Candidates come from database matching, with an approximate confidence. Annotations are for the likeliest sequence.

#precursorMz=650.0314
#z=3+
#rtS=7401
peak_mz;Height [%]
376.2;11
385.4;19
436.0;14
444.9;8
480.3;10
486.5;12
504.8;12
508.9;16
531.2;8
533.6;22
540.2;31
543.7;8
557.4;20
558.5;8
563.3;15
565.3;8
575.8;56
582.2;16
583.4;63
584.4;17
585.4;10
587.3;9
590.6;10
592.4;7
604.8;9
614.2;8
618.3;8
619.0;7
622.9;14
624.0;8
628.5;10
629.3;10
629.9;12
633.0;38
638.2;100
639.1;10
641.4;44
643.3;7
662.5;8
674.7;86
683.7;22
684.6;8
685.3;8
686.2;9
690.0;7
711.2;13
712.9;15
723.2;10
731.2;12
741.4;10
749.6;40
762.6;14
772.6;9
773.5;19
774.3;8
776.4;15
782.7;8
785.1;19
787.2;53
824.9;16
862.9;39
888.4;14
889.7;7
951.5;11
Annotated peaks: 385.4: y_3 +PLR, 583.4: y_5 +PT, 557.4: b_3 +(+229.16)-TLL, 741.4: b_5 +PS, 888.4: b_6 +F, 508.9: b_8++ +AG, 633.0: b_10++ +M(+15.99)T, 782.7: b_13++ +TPT, 565.3: y_5-H2O, 674.7: b_11-H2O++, 486.5: y_4 or y_9-H2O++, 558.5: b_3 iso1, 584.4: y_5 iso1
Peptide call: (+229.16)-TLLPSFAGM(+15.99)TTPTPLR
Conf.: probable
Modified residues: a TMT 6/10/11-plex tag on the N-terminus and oxidation on M9; Theoretical neutral mass: 1947.0702 Da; Intensity explained: 27%; Bonds covered: 7 of 15; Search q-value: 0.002; Species: Paratrimastix pyriformis; Precursor neutral mass: 1947.072 Da; Residues whose order the peaks leave open: T1-L3, P4-S5, A7-G8, M9-T10, P12-T13, P14-R16

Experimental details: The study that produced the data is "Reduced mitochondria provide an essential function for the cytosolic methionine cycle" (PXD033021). This one is from Paratrimastix pyriformis. Sample conditions: material: cells; tmt channels: differential centrifugation subcellular fractions (LOPIT). The protease here was trypsin. How were the spectra acquired? On Orbitrap Fusion, using CID. Fragments were measured at unit resolution, so match them within 0.5 m/z.